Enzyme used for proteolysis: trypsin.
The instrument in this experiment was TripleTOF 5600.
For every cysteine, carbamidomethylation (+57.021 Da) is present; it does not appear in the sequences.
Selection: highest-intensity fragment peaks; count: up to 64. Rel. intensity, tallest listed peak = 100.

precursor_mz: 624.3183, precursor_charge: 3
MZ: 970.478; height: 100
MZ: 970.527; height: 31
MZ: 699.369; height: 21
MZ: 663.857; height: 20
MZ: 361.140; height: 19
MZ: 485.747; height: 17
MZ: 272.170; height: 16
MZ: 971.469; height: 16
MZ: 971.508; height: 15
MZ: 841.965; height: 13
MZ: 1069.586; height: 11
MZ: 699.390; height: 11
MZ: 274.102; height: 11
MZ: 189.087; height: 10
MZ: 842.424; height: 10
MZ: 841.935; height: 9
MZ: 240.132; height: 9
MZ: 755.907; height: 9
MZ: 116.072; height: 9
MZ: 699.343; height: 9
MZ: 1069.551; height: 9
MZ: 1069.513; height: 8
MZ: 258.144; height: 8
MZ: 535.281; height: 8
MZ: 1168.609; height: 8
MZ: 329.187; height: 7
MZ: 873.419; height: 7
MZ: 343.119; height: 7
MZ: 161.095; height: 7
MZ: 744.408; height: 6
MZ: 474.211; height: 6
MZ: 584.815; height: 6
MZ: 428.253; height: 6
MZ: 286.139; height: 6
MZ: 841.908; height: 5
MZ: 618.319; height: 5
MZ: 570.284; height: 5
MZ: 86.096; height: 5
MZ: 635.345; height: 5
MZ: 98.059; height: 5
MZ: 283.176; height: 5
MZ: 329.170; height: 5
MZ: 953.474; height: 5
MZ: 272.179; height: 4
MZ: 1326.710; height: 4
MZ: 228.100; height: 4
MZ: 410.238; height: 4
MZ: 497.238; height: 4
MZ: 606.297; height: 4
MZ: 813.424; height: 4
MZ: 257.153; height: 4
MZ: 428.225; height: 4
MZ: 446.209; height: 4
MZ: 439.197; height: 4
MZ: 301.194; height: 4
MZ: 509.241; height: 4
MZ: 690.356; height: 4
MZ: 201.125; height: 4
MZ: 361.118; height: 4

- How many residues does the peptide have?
  Its length is 18 residues.

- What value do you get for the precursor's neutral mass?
  1869.933 Da, obtained as 3 × (m/z − 1.00728).

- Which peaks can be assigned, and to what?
  86.096 = immonium L/I; 189.087 = b2+; 228.100 = b3-H2O+; 240.132 = KE-H2O internal; 258.144 = KE internal; 272.170 = y2+; 274.102 = TGD internal; 286.139 = GDI internal; 343.119 = b4-H2O+; 361.140 = b4+; 428.225 = y7-H2O++; 474.211 = b5+; 485.747 = y8++; 535.281 = y9++; 570.284 = PETNK internal; 584.815 = y10++; 618.319 = precursor-H2O+++; 635.345 = y11++; 663.857 = y12++; 690.356 = y13-H2O++; 699.369 = y13++; 744.408 = y6+; 755.907 = y14++; 813.424 = y15++; 841.935 = y16++; 953.474 = y8-NH3+; 970.478 = y8+; 1069.551 = y9+; 1168.609 = y10+; 1326.710 = y12+

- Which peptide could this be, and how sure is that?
  STGDIAGTVVPETNKEPR (0.99)

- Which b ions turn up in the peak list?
  b2, b4 and b5.

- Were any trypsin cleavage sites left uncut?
  Yes: after K15 (1 in all).

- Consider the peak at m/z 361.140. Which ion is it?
  Peak m/z 361.140 -> b4+: the first 4 residues (STGD), charge 1+.